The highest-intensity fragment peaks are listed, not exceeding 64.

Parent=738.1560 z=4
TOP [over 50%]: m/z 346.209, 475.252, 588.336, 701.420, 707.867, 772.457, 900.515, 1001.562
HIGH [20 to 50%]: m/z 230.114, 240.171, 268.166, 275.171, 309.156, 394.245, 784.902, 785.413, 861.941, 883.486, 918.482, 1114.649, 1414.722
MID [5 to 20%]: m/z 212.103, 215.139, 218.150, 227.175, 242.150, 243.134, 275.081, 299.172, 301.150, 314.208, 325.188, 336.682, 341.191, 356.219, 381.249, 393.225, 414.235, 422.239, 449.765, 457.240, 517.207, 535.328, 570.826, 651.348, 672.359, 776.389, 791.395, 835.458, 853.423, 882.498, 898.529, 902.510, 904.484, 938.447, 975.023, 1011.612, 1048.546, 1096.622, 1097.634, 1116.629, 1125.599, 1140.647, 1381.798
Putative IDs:
* PSRPPHLLLEC[Carbamidomethyl]NPGPGILTQALLEAGAK	high, 99%
Modifications: carbamidomethylation on C11
Molecular formula: C131H217N37O38S
Precursor mass error: +1.5 ppm
Matched intensity: 84%
Bonds covered: 19 of 27
Peak labels:
218.150: y2
275.171: y3
346.209: y4
475.252: y5
588.336: y6
701.420: y7
772.457: y8
900.515: y9
1001.562: y10
1114.649: y11
1381.798: y14
341.191: b3
672.359: b6
336.682: b6++
393.225: b7++
898.529: b8
449.765: b8++
1011.612: b9
1140.647: b10
570.826: b10++
1414.722: b12
707.867: b12++
784.902: b14++
861.941: b16++
918.482: b17++
975.023: b18++
457.240: y5-H2O
882.498: y9-H2O
883.486: y9-NH3
776.389: b14-NH3++
853.423: b16-NH3++
212.103: int(NP)
215.139: int(LT)
227.175: int(LL)
230.114: int(TQ)
243.134: int(LE)
268.166: int(PGI)
275.081: int(C[Carbamidomethyl]N)
301.150: int(TQA)
309.156: int(PGPG)
325.188: int(GPGI)
356.219: int(LLE)
381.249: int(PGIL)
414.235: int(LTQA)
422.239: int(PGPGI)
517.207: int(LEC[Carbamidomethyl]N)
535.328: int(PGPGIL)

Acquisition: Origin (species): Homo sapiens. Sample conditions: material: cell line; strain: OVSAHO. Protease used: trypsin. MS2 fragmentation method: HCD.